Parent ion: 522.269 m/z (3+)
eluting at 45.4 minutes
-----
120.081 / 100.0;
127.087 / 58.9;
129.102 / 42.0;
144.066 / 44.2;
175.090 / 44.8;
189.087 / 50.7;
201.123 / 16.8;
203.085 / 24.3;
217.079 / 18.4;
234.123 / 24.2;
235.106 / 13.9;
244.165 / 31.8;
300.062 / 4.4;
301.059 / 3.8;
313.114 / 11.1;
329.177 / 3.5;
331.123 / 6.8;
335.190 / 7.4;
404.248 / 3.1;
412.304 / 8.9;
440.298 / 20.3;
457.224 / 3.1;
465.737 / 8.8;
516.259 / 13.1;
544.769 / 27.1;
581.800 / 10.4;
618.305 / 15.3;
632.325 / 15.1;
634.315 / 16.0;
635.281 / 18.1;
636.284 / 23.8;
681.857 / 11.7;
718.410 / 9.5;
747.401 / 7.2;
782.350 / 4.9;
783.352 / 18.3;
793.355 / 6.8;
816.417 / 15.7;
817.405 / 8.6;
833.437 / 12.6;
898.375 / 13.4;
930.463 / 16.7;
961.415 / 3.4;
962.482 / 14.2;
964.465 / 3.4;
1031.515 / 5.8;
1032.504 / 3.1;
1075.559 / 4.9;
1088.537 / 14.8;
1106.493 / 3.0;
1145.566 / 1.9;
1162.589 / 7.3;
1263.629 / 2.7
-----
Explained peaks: 404.248 [y3]; 718.410 [y6]; 833.437 [y7]; 962.482 [y8]; 1075.559 [y9]; 1162.589 [y10]; 581.800 [y10^2+]; 1263.629 [y11]; 632.325 [y11^2+]; 681.857 [y12^2+]; 203.085 [b2]; 129.102 [y1-H2O]; 816.417 [y7-NH3]; 1145.566 [y10-NH3]; 175.090 [a2]; 516.259 [precursor-H2O^3+]
Peptide matches:
1. AMVTSLEDSLNKEK (confidence 99%)
Theoretical neutral mass: 1563.7814 Da
Matched intensity: 27%
Cleavages seen: 8 of 13
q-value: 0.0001
Taxon: Mus musculus
Residues the ladder does not order: A1-M2, S9-N11, K12-K14

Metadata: Sampled organism(s): Mus musculus. Experimental condition: material: nuclear extract; extract: GFP-trap immunoprecipitate. Digestion: trypsin. Spectra were acquired by HCD fragmentation; the instrument was Q Exactive HF-X.